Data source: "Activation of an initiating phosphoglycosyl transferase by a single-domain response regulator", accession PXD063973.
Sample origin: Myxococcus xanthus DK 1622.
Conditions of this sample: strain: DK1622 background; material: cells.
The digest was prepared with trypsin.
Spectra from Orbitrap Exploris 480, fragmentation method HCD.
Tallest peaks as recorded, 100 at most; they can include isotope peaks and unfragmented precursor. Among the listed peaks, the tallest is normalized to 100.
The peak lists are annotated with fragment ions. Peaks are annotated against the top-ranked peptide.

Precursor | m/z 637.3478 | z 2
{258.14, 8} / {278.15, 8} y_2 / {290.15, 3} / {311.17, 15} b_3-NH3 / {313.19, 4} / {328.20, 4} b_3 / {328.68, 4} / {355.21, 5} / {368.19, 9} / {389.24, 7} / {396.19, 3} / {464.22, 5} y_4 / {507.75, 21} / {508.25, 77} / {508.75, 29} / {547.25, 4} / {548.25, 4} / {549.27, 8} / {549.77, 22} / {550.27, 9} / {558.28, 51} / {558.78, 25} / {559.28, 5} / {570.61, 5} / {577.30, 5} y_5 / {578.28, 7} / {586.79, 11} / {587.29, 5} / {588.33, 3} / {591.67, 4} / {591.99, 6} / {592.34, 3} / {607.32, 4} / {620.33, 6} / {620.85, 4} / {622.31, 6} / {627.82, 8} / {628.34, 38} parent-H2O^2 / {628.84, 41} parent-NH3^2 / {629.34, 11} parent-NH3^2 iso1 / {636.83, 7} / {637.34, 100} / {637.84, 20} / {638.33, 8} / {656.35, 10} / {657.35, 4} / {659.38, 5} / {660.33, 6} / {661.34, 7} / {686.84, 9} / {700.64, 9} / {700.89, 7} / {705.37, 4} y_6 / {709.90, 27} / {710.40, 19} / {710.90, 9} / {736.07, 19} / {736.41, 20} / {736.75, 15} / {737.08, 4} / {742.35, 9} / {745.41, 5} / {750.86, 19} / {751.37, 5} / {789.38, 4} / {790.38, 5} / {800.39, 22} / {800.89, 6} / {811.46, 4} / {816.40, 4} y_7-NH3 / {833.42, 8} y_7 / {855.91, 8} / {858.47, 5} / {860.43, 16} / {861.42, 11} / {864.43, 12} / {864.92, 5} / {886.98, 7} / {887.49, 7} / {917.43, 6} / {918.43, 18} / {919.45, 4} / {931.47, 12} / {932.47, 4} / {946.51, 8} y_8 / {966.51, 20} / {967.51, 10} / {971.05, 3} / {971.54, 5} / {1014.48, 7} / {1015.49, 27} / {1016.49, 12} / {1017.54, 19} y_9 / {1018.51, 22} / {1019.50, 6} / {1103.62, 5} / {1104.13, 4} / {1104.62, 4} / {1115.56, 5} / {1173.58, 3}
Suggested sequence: QKAIQQLGEMK (confidence 99%)
Mods: none
Molecular formula: C54H96N16O17S
Mass error: -3.9 ppm
Source protein: Conserved domain protein (MXAN_3291, Q1D783)
Taxon: Myxococcus xanthus
Precursor neutral mass: 1272.681 Da
Residues the ladder does not order: Q1-K2, G8-E9, M10-K11
Probably mixed in: VGTPGAELQEDR (2+, m/z 636.31): b_3 258.14, y_2 290.15, y_4 547.25, y_5 660.33, y_6 789.38, y_9 1014.48